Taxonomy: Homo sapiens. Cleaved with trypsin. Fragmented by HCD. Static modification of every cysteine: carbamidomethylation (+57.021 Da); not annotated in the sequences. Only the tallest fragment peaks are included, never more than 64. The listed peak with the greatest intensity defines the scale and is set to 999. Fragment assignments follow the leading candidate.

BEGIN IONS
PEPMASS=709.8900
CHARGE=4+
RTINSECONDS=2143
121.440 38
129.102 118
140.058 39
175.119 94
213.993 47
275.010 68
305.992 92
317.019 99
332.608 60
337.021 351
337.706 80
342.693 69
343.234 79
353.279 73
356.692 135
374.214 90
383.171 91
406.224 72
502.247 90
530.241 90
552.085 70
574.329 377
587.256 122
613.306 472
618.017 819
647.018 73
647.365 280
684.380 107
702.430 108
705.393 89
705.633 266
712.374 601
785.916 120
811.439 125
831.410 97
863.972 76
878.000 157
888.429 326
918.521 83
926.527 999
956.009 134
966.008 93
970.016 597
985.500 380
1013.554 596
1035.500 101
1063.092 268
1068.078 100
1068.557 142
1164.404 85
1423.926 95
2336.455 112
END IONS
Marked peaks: 175.119 y1, 374.214 y3, 574.329 y5, 702.430 y6, 878.000 y16²⁺, 926.527 y17²⁺, 618.017 y17³⁺, 647.018 y18³⁺, 1013.554 y19²⁺, 1063.092 y20²⁺, 613.306 b6, 712.374 b7, 356.692 b7²⁺, 811.439 b8, 406.224 b8²⁺, 985.500 b10, 970.016 b19²⁺, 1068.078 b21²⁺, 684.380 a7, 705.393 prec-H2O⁴⁺, 705.633 prec-NH3⁴⁺
Call: RPTSNGVVSSPNSTSRPTLPVKSLAQR
Confidence: 0.90
Modifications: none
Chemical formula: C119H206N40O40
Calculated monoisotopic mass: 2835.5315 Da
Mass error: -0.2 ppm
Intensity explained: 66%
Bonds covered: 11 of 26
From protein: SUZ RNA-binding domain-containing (SZRD1, Q7Z422)
Protein positions: 65-91
Protein's organism: Homo sapiens